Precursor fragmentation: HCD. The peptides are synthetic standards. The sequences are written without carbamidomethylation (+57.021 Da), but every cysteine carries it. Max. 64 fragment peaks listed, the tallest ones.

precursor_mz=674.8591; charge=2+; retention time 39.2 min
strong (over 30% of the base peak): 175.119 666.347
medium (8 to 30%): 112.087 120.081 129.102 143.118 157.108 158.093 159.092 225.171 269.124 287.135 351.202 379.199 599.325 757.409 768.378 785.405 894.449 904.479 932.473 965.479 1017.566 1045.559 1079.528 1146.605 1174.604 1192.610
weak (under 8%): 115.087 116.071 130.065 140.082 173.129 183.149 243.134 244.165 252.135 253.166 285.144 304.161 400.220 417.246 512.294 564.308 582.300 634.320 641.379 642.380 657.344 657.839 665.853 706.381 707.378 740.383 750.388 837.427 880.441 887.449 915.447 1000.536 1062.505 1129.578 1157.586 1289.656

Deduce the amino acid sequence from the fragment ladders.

The neutral mass is 1347.704 Da for the 2+ precursor at m/z 674.8591.

With water plus a proton (19.018) as the starting point, the y ladder from the C-terminus reads:
y1 175.119: +156.101 = R
y2 304.161: +129.042 = E
y3 417.246: +113.085 = L/I
y4 564.308: +147.062 = F
y5 750.388: +186.080 = W
y6 837.427: +87.039 = S
y7 894.449: +57.022 = G
y8 965.479: +71.030 = A
y9 1079.528: +114.049 = N
y10 1192.610: +113.082 = L/I
MH+ minus the last y ion: 156.10 = R

b series, read from the N-terminus, starting from a proton (1.007):
b 512.294: +511.287 = a gap that this step does not resolve
b 599.325: +87.031 = S
b 785.405: +186.080 = W
b 932.473: +147.068 = F
b 1045.559: +113.086 = L/I
b 1174.604: +129.045 = E
Remaining mass between the last b ion and MH+ - H2O: 156.10 = R

With a calculated mass of 1347.705 Da, RLNAGSWFLER is the matched peptide. The ladders do not distinguish L from I.

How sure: 99%
Explained peaks: Imm-R-NH3 = 112.09 | Imm-F = 120.08 | y1-H2O = 157.11 | y1-NH3 = 158.09 | Imm-W = 159.09 | y1 = 175.12 | int LE = 243.13 | b2-NH3 = 253.17 | y2-NH3 = 287.14 | y2 = 304.16 | y3-NH3 = 400.22 | y3 = 417.25 | b5 = 512.29 | y4 = 564.31 | b6-NH3 = 582.30 | b6 = 599.33 | precursor-H2O 2+ = 665.85 | precursor-NH3 2+ = 666.35 | y5 = 750.39 | a7 = 757.41 | b7-NH3 = 768.38 | b7 = 785.41 | y6 = 837.43 | y7 = 894.45 | a8 = 904.48 | b8-NH3 = 915.45 | b8 = 932.47 | y8 = 965.48 | a9 = 1017.57 | b9 = 1045.56 | y9-NH3 = 1062.51 | y9 = 1079.53 | a10 = 1146.61 | b10 = 1174.60 | y10 = 1192.61